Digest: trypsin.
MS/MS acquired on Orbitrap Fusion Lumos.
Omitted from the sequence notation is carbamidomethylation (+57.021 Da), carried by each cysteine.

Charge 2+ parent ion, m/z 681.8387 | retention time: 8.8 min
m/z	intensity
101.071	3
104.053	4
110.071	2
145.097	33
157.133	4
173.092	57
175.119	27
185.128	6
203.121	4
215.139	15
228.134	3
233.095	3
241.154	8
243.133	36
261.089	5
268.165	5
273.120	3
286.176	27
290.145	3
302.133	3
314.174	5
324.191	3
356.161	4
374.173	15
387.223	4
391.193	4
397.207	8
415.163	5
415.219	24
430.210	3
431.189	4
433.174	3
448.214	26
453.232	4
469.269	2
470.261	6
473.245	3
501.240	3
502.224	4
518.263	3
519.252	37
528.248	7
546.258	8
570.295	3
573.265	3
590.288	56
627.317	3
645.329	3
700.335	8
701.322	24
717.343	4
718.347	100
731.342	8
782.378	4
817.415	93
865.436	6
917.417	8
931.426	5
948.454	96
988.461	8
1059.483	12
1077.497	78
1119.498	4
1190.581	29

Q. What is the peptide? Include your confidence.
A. TALEMVQAAGTDR
Probability correct: 0.99
Alternative assignments: none in contention

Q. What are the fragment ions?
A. 718.35 is y7; 948.45 is y9; 817.42 is y8; 1077.50 is y10; 173.09 is b2; 590.29 is y6; 519.25 is y5; 243.13 is internal-LE; 145.10 is a2; 1190.58 is y11; 286.18 is b3; 175.12 is y1; 448.21 is y4; 415.22 is b4; 701.32 is y7-NH3; 215.14 is internal-LE-CO; 374.17 is internal-LEM; 1059.48 is y10-H2O; 700.34 is y7-H2O; 397.21 is b4-H2O; 546.26 is b5; 528.25 is b5-H2O; 185.13 is internal-AL; 931.43 is y9-NH3; 261.09 is internal-EM; 268.17 is b3-H2O; 502.22 is y5-NH3; 356.16 is internal-LEM-H2O; 391.19 is y3; 157.13 is internal-AL-CO; 387.22 is a4; 431.19 is y4-NH3; 104.05 is Imm-M; 473.25 is internal-LEMV; 228.13 is internal-VQ; 573.27 is y6-NH3; 233.10 is internal-EM-CO; 101.07 is Imm-Q; 290.15 is y2; 501.24 is y5-H2O; 518.26 is a5; 430.21 is internal-MVQA; 273.12 is y2-NH3; 645.33 is b6; 627.32 is b6-H2O

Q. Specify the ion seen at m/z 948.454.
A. Assignment for m/z 948.454: y9, i.e. the last 9 residues (MVQAAGTDR), charge 1+.

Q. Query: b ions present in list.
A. b2, b3, b4, b5 and b6.